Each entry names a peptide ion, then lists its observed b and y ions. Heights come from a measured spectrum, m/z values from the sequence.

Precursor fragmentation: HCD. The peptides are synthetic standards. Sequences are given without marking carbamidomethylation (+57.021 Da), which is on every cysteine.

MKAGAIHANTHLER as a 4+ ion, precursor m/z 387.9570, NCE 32
175.119 241 y1
260.143 45 b2
277.656 122 y4^2
304.162 177 y2
326.502 373 y8^3
328.180 62 y5^2
331.180 23 b3
355.194 51 b7^2
364.197 116 y9^3
385.201 54 y6^2
387.876 101 y10^3
388.201 266 b4
406.883 254 y11^3
417.246 420 y3
420.720 311 y7^2
430.562 379 y12^3
473.260 167 y13^3
489.249 999 y8^2
498.258 27 b10^2
545.791 144 y9^2
554.305 151 y4
572.323 28 b6
581.310 132 y10^2
609.821 301 y11^2
645.339 236 y12^2
655.352 114 y5
769.395 247 y6
840.432 307 y7
977.491 97 y8

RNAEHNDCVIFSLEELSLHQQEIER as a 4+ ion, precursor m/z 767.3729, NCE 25
175.119 168 y1
304.162 82 y2
361.670 162 b6^2
419.184 461 b7^2
471.231 89 b4
499.199 732 b8^2
548.733 995 b9^2
605.275 686 b10^2
608.290 147 b5
626.836 77 y10^2
674.347 93 y5
678.809 270 b11^2
691.357 401 y11^2
722.325 210 b12^2
722.333 210 b6
755.695 215 b19^3
755.878 216 y12^2
802.405 165 y6
812.420 343 y13^2
855.936 545 y14^2
929.471 999 y15^2
939.464 166 y7
986.013 650 y16^2
1035.547 183 y17^2
1115.562 165 y18^2

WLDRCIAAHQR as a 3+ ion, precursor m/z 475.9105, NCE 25
175.119 99 y1
220.622 156 y3^2
256.140 121 y4^2
291.659 90 y5^2
300.171 33 b2
303.178 88 y2
366.168 20 b5^2
422.710 35 b6^2
440.236 242 y3
458.229 94 b7^2
506.267 118 y8^2
511.274 374 y4
562.277 28 b9^2
563.780 888 y9^2
582.311 301 y5
620.322 999 y10^2
731.329 76 b5
844.413 35 b6
915.451 36 b7
986.488 77 b8

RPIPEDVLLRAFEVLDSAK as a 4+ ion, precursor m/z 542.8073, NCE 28
147.113 43 y1
254.161 148 b2
267.150 46 y5^2
305.182 52 y3
316.684 52 y6^2
367.245 327 b3
404.222 56 b7^2
420.209 117 y4
533.293 199 y5
568.309 67 y10^2
593.341 82 b5
601.328 102 y16^3
624.851 666 y11^2
632.361 123 y6
639.023 59 y17^3
681.393 999 y12^2
704.409 47 b12^2
708.367 520 b6
730.927 198 y13^2
761.404 58 y7
768.930 265 b13^2
788.441 317 y14^2
807.436 213 b7
818.464 101 b14^2
852.962 55 y15^2
901.488 43 y16^2

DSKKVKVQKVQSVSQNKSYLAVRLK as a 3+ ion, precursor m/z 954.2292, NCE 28
331.161 104 b3
416.298 141 y3
459.256 465 b4
515.366 150 y4
558.325 706 b5
586.404 209 y5
678.404 128 b12^2
699.488 137 y6
703.909 163 y12^2
727.938 371 b13^2
771.454 224 b14^2
785.488 266 b7
796.960 191 y14^2
860.989 159 y15^2
862.551 218 y7
892.505 166 b16^2
910.523 435 y16^2
949.583 684 y8
956.552 418 b17^2
974.571 473 y17^2
1038.600 591 y18^2
1077.678 184 y9
1081.600 181 b19^2
1088.134 777 y19^2
1152.182 999 y20^2
1201.716 986 y21^2
1265.763 171 y22^2
1406.811 206 y12

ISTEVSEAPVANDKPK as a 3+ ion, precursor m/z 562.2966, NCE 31
147.113 69 y1
201.123 395 b2
244.166 224 y2
336.687 41 y6^2
372.261 116 y3
431.214 51 b4
434.748 651 y8^2
470.267 167 y9^2
487.287 71 y4
530.282 71 b5
534.788 40 y10^2
578.304 300 y11^2
601.330 177 y5
627.838 330 y12^2
672.367 473 y6
692.359 146 y13^2
721.362 38 b14^2
742.883 260 y14^2
771.436 176 y7
786.399 438 y15^2
817.394 56 b8
868.489 999 y8
939.526 243 y9
1068.568 106 y10
1155.600 250 y11
1254.669 62 y12

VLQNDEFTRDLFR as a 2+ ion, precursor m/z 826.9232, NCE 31
175.119 504 y1
213.160 121 b2
322.187 85 y2
341.218 86 b3
404.227 11 y6^2
435.271 843 y3
455.261 18 b4
477.761 119 y7^2
542.283 999 y8^2
550.298 127 y4
570.288 56 b5
599.796 81 y9^2
609.791 30 b10^2
656.818 68 y10^2
666.333 9 b11^2
699.331 22 b6
706.399 13 y5
720.847 146 y11^2
777.389 104 y12^2
807.447 12 y6
954.516 45 y7
1083.558 36 y8
1103.548 44 b9
1198.585 10 y9
1218.575 457 b10
1312.628 15 y10
1331.659 52 b11
1440.687 8 y11
1478.727 149 b12

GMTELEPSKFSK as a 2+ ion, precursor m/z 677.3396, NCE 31
147.113 60 y1
189.069 150 b2
234.145 81 y2
290.117 156 b3
347.200 29 y6^2
381.213 112 y3
419.159 107 b4
468.263 38 y8^2
509.308 47 y4
532.244 44 b5
532.785 45 y9^2
583.309 204 y10^2
596.340 46 y5
648.829 19 y11^2
661.286 29 b6
693.393 999 y6
822.436 356 y7
935.520 401 y8
1064.562 163 y9
1120.534 29 b10
1165.610 155 y10
1207.566 16 b11